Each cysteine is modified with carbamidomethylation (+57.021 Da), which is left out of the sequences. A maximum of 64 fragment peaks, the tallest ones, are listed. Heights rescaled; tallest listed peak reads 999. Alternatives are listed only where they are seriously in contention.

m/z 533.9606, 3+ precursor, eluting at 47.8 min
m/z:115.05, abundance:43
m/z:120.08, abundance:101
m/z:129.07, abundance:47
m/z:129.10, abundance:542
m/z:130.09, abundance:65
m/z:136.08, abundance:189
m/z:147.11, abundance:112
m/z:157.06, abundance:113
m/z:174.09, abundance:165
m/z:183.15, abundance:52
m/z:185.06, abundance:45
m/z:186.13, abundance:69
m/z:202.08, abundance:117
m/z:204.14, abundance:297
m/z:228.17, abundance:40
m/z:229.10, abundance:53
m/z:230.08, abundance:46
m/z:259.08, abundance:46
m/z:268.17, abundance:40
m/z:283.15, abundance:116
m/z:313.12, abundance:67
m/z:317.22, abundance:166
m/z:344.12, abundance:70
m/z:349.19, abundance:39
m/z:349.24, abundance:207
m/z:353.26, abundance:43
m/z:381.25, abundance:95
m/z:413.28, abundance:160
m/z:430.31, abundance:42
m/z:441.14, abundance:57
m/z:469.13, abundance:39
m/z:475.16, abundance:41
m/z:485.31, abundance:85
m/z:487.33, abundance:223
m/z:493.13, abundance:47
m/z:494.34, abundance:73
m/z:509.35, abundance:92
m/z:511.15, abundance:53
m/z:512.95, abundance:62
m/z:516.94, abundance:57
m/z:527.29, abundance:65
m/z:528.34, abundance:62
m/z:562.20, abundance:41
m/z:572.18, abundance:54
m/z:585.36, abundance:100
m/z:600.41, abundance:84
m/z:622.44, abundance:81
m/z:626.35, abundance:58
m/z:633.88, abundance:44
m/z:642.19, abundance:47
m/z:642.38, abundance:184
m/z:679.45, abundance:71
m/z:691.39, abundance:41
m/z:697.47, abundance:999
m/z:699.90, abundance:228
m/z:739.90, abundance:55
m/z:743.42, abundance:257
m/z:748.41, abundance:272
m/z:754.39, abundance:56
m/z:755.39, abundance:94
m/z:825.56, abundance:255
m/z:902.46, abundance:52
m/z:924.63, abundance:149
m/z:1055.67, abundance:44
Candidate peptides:
#1 NSDNNMVKPLGLLGK, near certain, 99%
PTMs: none
Explained intensity: 68%
Bonds covered: 14 of 14
From protein: Retinoic acid early transcript 1E (RAET1E, Q8TD07)
Order not shown by the fragments: none
Peak annotations: [(697.47, "y7"), (129.10, "y1-H2O"), (204.14, "y2"), (743.42, "y14++"), (825.56, "y8"), (699.90, "y13++"), (487.33, "y5"), (349.24, "y7++"), (642.38, "y12++"), (317.22, "y3"), (174.09, "a2"), (413.28, "y8++"), (924.63, "y9"), (202.08, "b2"), (147.11, "y1"), (585.36, "y11++"), (381.25, "PLGL internal"), (600.41, "y6"), (494.34, "PLGLL internal"), (344.12, "DNN internal"), (186.13, "y2-H2O"), (130.09, "y1-NH3"), (528.34, "y10++"), (229.10, "NN internal"), (230.08, "DN internal"), (185.06, "b2-NH3"), (1055.67, "y10"), (430.31, "y4"), (475.16, "DNNM internal"), (691.39, "y13-NH3++"), (268.17, "PLG internal"), (228.17, "VK internal")]

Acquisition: Organism(s): Homo sapiens. Fragmentation by HCD.